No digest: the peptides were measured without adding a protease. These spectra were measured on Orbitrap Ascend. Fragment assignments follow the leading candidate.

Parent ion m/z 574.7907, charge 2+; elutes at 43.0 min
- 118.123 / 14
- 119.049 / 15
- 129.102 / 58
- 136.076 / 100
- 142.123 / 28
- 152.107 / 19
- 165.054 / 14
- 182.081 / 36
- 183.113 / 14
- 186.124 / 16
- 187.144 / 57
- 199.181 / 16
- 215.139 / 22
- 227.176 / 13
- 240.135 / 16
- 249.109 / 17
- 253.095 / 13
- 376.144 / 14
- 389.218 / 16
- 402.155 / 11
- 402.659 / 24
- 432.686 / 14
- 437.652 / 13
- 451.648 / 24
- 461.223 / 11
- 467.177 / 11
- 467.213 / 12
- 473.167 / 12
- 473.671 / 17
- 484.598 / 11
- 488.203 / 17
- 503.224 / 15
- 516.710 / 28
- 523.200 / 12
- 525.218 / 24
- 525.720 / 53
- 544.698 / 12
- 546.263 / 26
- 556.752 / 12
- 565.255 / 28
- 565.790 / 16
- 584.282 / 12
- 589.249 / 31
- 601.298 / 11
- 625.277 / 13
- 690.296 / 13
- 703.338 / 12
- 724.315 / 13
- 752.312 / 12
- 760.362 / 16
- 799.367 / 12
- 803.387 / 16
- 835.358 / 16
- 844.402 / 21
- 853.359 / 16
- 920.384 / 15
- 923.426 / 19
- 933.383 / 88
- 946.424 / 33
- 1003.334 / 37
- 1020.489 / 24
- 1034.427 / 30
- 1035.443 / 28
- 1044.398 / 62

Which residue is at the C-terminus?
Alanine (A).

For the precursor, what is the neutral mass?
1147.567 Da; that is (m/z − 1.00728) times 2.

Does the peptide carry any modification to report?
No modification to report.

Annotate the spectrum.
y7 760.362
y8 +Y 923.426
b3 +KPY 389.218
b5 +PD 601.298
b7 +WG 844.402
precursor-H2O^2 565.790
imm Y 136.076

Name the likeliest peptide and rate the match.
1. KPYPDWGKSA, 0.99

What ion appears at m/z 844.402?
Peak at m/z 844.402, assigned b7: the first 7 residues (KPYPDWG), charge 1+.

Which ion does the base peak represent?
The peak at m/z 136.076 comes from imm Y, that is, the immonium ion of tyrosine.

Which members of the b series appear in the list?
b3, b5 and b7.

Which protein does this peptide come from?
Transmembrane protein 117 (TMEM117, Q9H0C3), residues 179 to 188.